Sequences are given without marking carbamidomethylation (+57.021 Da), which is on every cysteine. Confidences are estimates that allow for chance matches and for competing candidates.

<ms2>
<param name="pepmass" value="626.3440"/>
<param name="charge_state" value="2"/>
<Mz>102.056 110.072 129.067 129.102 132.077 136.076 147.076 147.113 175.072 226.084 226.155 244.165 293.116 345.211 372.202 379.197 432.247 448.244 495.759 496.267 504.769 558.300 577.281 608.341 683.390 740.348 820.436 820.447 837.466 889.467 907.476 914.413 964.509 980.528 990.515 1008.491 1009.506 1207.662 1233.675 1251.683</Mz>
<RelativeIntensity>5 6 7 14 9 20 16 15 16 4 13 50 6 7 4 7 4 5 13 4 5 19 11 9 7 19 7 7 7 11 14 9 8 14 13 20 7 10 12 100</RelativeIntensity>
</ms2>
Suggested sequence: TRNPLTHSTPK [99%]
Modified residues: none; Precursor mass error: +0.3 ppm; Bonds covered: 6 of 10; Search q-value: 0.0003; From protein: Large ribosomal subunit protein eL8A (RPL8A, P17076); Measured neutral mass: 1250.673 Da; Stretches of unproven order: T1-N3, P4-T6
Peak labels: 110.072 imm(H), 129.102 y1-H2O, 147.113 y1, 226.155 y2-H2O, 244.165 y2, 345.211 y3, 372.202 b3, 432.247 y4, 495.759 b9-H2O²⁺, 504.769 b9²⁺, 683.390 b6, 820.447 b7, 889.467 b8-H2O, 907.476 b8, 990.515 b9-H2O, 1251.683 p

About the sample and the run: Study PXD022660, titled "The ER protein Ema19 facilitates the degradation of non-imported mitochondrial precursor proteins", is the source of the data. The study's record names Chlamydomonas reinhardtii and Saccharomyces cerevisiae. The sample: material: cell lysate; medium: full medium with 2% glucose; extract: GFP-Trap co-immunoprecipitation, on-bead tryptic digest. Enzyme: trypsin. MS/MS acquired on Q Exactive HF. The software merged each recognised isotope cluster into one peak at charge 1.